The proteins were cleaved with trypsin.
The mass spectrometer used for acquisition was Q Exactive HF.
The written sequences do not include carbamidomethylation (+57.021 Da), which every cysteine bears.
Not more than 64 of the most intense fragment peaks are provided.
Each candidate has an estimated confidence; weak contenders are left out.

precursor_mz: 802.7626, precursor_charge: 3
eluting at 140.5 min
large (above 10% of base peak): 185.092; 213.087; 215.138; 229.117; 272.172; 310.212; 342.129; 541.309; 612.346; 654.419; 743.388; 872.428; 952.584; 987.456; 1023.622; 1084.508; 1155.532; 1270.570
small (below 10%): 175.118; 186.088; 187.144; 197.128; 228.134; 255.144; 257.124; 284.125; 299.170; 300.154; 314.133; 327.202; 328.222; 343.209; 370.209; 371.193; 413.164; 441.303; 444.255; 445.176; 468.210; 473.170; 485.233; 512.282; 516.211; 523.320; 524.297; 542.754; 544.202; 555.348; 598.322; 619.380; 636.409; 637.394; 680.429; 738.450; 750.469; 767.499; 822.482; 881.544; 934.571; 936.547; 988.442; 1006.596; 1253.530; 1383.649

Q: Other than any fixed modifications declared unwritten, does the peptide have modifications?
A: None.

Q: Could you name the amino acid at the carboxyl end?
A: Residue: arginine (R).

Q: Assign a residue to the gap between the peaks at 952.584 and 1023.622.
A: The match is alanine (A): gap 71.038, residue mass 71.037.

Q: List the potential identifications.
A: LTILNVLNAAIDAPDEMAPTAPR
Chance of being right: 99%

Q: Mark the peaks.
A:
ion	m/z
y1	175.118
y2	272.172
y3	343.209
y4	444.255
y5	541.309
y6	612.346
y7	743.388
y8	872.428
y9	987.456
y10	1084.508
y10²⁺	542.754
y11	1155.532
y12	1270.570
y13	1383.649
b2	215.138
b3	328.222
b4	441.303
b5	555.348
b6	654.419
b7	767.499
b8	881.544
b9	952.584
b10	1023.622
y2-NH3	255.144
y12-NH3	1253.530
b2-H2O	197.128
b3-H2O	310.212
b6-H2O	636.409
b6-NH3	637.394
b7-NH3	750.469
b9-H2O	934.571
b10-NH3	1006.596
a2	187.144
PD-CO internal	185.092
NA internal	186.088
PD internal	213.087
LN internal	228.134
ID internal	229.117
NAA internal	257.124
DAP internal	284.125
LNA internal	299.170
AID internal	300.154
LNV internal	327.202
PDE internal	342.129
LNAA internal	370.209
AAID internal	371.193
APDE internal	413.164
PDEM internal	473.170